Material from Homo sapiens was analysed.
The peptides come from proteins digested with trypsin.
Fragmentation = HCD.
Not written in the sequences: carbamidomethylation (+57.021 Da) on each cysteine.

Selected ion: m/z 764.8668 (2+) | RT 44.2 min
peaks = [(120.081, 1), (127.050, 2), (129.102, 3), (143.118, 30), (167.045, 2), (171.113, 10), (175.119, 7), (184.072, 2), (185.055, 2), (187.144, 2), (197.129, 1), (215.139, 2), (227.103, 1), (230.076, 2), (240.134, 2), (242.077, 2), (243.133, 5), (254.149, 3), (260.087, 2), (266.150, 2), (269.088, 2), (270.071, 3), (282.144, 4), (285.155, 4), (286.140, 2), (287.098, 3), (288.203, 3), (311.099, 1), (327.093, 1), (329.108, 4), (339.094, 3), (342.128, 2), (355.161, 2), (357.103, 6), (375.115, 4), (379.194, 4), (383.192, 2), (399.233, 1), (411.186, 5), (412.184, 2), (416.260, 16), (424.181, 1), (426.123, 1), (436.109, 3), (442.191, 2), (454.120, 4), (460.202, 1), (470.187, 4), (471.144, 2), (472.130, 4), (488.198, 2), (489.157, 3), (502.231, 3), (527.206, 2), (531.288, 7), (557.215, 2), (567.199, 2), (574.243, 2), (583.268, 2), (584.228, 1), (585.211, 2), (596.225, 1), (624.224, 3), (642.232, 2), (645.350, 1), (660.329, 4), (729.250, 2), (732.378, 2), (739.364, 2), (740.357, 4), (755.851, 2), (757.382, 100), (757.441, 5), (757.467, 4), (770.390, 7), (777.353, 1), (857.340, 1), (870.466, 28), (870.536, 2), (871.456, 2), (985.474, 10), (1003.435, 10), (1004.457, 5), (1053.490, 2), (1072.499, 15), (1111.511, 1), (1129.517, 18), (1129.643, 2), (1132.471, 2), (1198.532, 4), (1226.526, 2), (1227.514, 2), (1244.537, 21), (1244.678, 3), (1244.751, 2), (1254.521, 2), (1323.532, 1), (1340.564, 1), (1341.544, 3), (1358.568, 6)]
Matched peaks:
mz,ion
143.12,a2
171.11,b2
175.12,y1
227.10,PE internal
230.08,NN[Deamidated] internal
242.08,N[Deamidated]GS-H2O internal
260.09,N[Deamidated]GS internal
285.16,b3
287.10,NN[Deamidated]G internal
288.20,y2
342.13,PED internal
375.12,N[Deamidated]GSD internal
399.23,y3-NH3
416.26,y3
470.19,PEDQ internal
527.21,b6-NH3
531.29,y4
583.27,PEDQL internal
642.23,b7-NH3
660.33,y5
740.36,y6-NH3
757.38,y6
870.47,y7
Shortlist:
1. GINN[Deamidated]GSDLPEDQLR (very likely)
2. GIN[Deamidated]NGSDLPEDQLR (long shot)
The peaks do not settle the modification site.
Modifications: deamidation on N4; Explained intensity: 49%; Species: Homo sapiens